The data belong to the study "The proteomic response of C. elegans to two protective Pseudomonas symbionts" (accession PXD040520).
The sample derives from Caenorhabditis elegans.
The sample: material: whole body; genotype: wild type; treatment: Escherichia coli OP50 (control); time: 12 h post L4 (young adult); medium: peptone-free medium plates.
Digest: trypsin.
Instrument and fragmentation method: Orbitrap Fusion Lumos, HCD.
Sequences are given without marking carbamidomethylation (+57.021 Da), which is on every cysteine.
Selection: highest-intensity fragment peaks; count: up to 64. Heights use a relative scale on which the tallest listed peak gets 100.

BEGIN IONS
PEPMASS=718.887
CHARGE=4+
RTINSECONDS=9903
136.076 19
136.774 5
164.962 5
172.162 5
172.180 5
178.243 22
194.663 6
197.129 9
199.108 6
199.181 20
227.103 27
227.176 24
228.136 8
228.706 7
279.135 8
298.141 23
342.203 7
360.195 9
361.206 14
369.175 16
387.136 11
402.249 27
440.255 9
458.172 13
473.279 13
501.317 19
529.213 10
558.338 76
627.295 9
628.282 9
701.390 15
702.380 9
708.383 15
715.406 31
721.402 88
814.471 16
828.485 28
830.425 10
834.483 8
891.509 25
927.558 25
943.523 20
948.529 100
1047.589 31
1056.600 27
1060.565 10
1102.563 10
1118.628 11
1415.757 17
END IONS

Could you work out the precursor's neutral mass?
2871.519 Da, obtained as 4 × (m/z − 1.00728).

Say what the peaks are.
402.249 (y3 +LNR), 501.317 (y4 +V), 558.338 (y5 +G), 721.402 (y6 +Y), 361.206 (y6²⁺), 834.483 (y7 +I), 891.509 (y8 +G), 948.529 (y9 +G), 1047.589 (y10 +V), 1118.628 (y11 +A), 1415.757 (y14 +PEA), 708.383 (y14²⁺), 227.176 (b2 +LL), 715.406 (b6), 828.485 (b7 +L), 927.558 (b8 +V), 1056.600 (b9 +E), 199.181 (a2), 197.129 (internal-PV), 199.108 (internal-EP-CO), 227.103 (internal-EP), 228.136 (internal-LN), 298.141 (internal-PEA), 342.203 (internal-LVE), 360.195 (internal-PVY), 369.175 (internal-PEAA), 387.136 (internal-CPE), 458.172 (internal-CPEA), 473.279 (internal-PVYL), 701.390 (internal-PVYLVE), 136.076 (Imm-Y)

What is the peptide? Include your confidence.
- LLEPVYLVEIQCPEAAVGGIYGVLNR, confident, 99%